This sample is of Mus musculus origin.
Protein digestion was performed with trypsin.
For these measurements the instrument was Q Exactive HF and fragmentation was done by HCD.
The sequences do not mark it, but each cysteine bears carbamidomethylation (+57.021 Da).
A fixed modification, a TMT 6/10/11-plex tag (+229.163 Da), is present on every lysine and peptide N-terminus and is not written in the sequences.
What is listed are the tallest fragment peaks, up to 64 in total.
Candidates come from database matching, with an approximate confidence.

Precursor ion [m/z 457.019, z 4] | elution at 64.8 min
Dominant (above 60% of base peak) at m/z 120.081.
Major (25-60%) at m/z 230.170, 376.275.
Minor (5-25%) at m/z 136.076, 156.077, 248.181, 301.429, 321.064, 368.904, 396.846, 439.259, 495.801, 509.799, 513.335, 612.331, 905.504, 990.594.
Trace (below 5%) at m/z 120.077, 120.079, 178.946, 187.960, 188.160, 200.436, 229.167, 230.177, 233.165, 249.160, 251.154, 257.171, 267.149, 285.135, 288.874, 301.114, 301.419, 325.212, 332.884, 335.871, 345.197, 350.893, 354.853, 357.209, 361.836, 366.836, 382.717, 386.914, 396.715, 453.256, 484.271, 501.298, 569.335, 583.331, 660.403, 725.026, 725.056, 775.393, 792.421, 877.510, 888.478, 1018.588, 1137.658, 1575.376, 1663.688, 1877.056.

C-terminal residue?
That is lysine (K).

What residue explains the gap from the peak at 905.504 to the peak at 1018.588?
Peak-to-peak difference 113.084; matches leucine or isoleucine (L/I), residue mass 113.084.

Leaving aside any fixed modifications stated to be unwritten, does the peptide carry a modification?
No modification to report.

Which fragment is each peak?
- 120.081: immonium F
- 136.076: immonium Y
- 230.170: tag ion
- 251.154: b2^2+
- 257.171: y2^2+
- 285.135: internal FH
- 345.197: b1
- 376.275: y1
- 396.715: b4^2+
- 453.256: b5^2+
- 484.271: b2-NH3
- 501.298: b2
- 509.799: b6^2+
- 513.335: y2
- 583.331: b7^2+
- 612.331: b3-NH3
- 660.403: y3
- 775.393: b4-NH3
- 792.421: b4
- 877.510: a5
- 888.478: b5-NH3
- 905.504: b5
- 990.594: a6
- 1018.588: b6

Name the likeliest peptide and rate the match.
DRQYLLFFHK [99%]

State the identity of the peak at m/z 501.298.
The signal at m/z 501.298 corresponds to b2, namely the first 2 residues (DR), charge 1+.

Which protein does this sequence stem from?
Calcium uniporter protein, mitochondrial (Mcu, Q3UMR5), residues 295 to 304.

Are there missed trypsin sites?
Number missed: 1, directly after R2.

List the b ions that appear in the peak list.
b1, b2, b4, b5, b6 and b7.